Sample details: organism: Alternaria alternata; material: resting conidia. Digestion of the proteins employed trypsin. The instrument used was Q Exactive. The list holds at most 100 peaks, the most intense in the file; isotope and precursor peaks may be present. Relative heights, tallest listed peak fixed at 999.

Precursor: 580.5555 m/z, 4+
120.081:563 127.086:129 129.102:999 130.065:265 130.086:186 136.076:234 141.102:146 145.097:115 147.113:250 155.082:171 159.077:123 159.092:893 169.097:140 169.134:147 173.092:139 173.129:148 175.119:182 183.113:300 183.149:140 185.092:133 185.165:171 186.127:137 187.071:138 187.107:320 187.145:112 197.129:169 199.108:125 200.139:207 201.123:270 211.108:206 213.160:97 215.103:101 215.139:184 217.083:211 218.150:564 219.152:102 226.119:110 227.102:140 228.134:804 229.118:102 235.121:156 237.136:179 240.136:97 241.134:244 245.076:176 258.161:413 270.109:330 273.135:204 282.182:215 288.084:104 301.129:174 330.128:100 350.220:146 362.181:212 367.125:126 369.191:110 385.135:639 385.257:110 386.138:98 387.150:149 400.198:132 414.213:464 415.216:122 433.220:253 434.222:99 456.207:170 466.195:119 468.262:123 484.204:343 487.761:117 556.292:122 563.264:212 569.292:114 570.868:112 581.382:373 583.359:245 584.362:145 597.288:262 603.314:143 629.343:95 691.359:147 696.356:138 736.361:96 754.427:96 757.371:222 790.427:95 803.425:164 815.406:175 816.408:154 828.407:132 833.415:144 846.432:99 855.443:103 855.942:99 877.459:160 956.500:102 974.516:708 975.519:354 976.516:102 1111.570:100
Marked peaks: y(1)-H2O 129.102 | y(1)-NH3 130.086 | y(1) 147.113 | Imm-W 159.092 | a(2) 200.139 | y(2)-NH3 201.123 | b(2)-NH3 211.108 | y(2) 218.150 | y(2) isotope 219.152 | b(2) 228.134 | PGD internal 270.109 | y(5)-H2O 2+ 273.135 | GDD internal 288.084 | DDV internal 330.128 | IVH internal 350.220 | PGDD internal 385.135 | PGDD internal isotope 386.138 | GDDV internal 387.150 | NWV internal 400.198 | b(3) 414.213 | b(3) isotope 415.216 | PGDDV internal 484.204 | y(9) 2+ 487.761 | y(10) 2+ 556.292 | y(5) 563.264 | PGDDVI internal 597.288 | y(6) 691.359 | y(7) 790.427 | y(16)-H2O 2+ 846.432 | y(16) 2+ 855.443 | y(16) 2+ isotope 855.942 | y(8) 877.459 | y(9)-H2O 956.500 | y(9) 974.516 | y(9) isotope 975.519 | y(9) 2nd isotope 976.516 | y(10) 1111.570
Proposed sequence: INWVPGDDVIVHPSVKTEDAK [99%]
Chemical formula: C104H163N27O33; Theoretical neutral mass: 2318.1907 Da; Backbone bonds with an ion: 11 of 20; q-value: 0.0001; Source protein: Peroxiredoxin-6 (AA0117_g2422, A0A177E5N4); Location: 181-201; Measured neutral mass: 2318.193 Da